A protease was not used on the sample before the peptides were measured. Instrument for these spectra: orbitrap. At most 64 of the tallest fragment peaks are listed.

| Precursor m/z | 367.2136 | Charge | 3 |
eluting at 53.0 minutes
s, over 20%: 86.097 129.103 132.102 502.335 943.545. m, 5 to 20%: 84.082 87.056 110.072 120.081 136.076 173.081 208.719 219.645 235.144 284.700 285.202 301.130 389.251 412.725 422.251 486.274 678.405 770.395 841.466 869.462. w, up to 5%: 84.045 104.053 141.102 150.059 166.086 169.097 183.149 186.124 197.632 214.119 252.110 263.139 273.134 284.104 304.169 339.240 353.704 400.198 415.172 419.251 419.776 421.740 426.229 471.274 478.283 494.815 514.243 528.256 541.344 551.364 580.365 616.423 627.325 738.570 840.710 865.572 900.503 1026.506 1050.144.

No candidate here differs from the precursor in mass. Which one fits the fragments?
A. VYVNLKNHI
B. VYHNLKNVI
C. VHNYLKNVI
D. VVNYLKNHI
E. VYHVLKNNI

B fits best.

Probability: 0.99
Peak labels:
132.102: y1+
419.251: y7++
263.139: b2+
400.198: b3+
514.243: b4+
627.325: b5+
869.462: b7+
426.229: b7-H2O++
235.144: a2+
841.466: a7+
415.172: internal-YHN
528.256: internal-YHNL
84.082: imm K-NH3
86.097: imm L/I
87.056: imm N
110.072: imm H
136.076: imm Y